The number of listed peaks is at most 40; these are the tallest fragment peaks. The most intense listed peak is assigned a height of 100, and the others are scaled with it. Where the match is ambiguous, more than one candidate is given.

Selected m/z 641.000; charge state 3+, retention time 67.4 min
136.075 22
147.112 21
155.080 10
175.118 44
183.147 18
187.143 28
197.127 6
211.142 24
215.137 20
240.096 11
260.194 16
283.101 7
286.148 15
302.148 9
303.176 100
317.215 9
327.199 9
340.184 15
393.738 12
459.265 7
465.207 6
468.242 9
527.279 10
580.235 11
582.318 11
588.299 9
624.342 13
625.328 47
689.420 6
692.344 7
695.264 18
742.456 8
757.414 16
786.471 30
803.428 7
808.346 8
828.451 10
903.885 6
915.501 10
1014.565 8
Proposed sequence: IPGFYDDVVEPTKAEIK
How sure: 0.99
PTMs: none
Elemental formula: C89H137N19O28
Cleavages seen: 8 of 16
Source protein: Putative Peptidase M20 (NITMOv2_4593, A0A0K2GJ51)
Residues: 244-260
Taxon: Nitrospira moscoviensis
Precursor neutral mass: 1919.978 Da
Order not fixed by the main ion series: I1-P2, G3-D7, T12-E15
Explained peaks: 786.471 y7; 211.142 b2; 136.075 immonium Y; 147.112 y1; 183.147 a2; 695.264 internal-PGFYDD; 260.194 y2; 393.738 y7(2+); 580.235 internal-PGFYD; 527.279 internal-PTKAE; 915.501 y8; 327.199 internal-PTK; 302.148 internal-PGF; 808.346 b7; 1014.565 y9; 689.420 y6; 465.207 internal-PGFY

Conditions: The material is from Nitrospira moscoviensis. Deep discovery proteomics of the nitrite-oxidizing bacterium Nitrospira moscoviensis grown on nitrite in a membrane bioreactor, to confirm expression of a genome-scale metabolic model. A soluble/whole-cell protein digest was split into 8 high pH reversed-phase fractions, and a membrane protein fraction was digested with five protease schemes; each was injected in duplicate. Recorded for this sample: run type: fraction series; strain: M-1; genome: NZ_CP011801.1; material: cells; medium: NOB mineral salts medium with nitrite; setting: membrane bioreactor, steady state; extract: soluble protein fraction, high pH reversed-phase fractionated; fraction: high pH fraction 4. The sample was digested using trypsin. Acquired on Q Exactive.